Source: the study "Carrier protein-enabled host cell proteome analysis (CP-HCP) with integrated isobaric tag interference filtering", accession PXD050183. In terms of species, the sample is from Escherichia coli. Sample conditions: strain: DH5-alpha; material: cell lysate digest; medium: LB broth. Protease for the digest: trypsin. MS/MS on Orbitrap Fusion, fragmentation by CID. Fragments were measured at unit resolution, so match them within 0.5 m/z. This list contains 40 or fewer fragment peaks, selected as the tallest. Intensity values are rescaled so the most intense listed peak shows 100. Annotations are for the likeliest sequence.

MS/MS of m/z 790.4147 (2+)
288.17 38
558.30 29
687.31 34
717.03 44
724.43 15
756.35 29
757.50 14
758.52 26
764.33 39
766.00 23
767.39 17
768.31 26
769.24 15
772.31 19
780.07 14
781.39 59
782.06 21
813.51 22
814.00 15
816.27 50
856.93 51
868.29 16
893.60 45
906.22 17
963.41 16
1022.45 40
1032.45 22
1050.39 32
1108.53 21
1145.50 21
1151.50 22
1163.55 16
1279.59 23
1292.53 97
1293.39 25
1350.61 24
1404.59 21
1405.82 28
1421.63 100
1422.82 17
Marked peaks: [(288.17, "y2 +LR"), (764.33, "y6"), (893.60, "y7 +E"), (1022.45, "y8 +E"), (1151.50, "y9 +E"), (1279.59, "y10 +Q"), (558.30, "b3 +(+229.16)-AQE"), (687.31, "b4 +E"), (816.27, "b5 +E"), (963.41, "b6 +F"), (1050.39, "b7 +S"), (1163.55, "b8 +L"), (1292.53, "b9 +E"), (1032.45, "b7-H2O"), (1145.50, "b8-H2O"), (781.39, "precursor-H2O 2+"), (1293.39, "b9 13C")]
Peptide candidates:
- (+229.16)-AQEEEFSLELR - 0.99
Formula: C66[13C]4H111N16[15N]O24; Bond coverage: 9 of 10; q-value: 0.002; Protein match: RNA polymerase-binding transcription factor DksA (dksA, P0ABS3); Organism: Escherichia coli